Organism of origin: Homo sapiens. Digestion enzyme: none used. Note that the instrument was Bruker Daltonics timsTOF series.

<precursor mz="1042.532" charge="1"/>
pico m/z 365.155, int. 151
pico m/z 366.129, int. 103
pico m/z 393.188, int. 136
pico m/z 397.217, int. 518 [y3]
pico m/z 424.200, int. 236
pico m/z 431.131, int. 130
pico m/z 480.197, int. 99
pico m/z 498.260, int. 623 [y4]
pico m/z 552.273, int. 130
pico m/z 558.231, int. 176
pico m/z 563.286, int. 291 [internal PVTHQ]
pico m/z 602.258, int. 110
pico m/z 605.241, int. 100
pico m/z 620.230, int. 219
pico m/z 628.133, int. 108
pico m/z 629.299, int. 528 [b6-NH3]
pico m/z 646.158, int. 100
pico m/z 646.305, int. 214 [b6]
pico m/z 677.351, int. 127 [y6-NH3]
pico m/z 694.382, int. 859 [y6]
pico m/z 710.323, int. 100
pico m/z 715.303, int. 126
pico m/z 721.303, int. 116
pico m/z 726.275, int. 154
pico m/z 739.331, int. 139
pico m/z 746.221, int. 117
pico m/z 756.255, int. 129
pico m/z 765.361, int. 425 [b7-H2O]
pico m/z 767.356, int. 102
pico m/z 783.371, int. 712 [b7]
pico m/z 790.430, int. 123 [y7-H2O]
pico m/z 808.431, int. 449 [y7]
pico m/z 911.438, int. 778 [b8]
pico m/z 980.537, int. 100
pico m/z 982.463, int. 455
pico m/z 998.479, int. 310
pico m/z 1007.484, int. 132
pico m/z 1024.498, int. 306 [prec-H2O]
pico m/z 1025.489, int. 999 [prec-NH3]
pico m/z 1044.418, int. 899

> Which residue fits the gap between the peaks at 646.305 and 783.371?
Gap: 137.066 | Match: histidine (H) | Residue mass: 137.059

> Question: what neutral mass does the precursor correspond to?
Mass (neutral) 1041.525 Da, computed as (m/z − 1.00728) × 1.

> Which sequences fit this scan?
- AYNPVTHQL | confident, 99%

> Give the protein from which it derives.
Cell adhesion molecule-related/down-regulated by oncogenes (CDON, Q4KMG0), residues 193 to 201.

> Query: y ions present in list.
y3, y4, y6 and y7.

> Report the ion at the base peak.
The peak at m/z 1025.489 is assigned to prec-NH3, which represents the whole peptide after loss of ammonia.

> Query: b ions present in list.
b6, b7 and b8.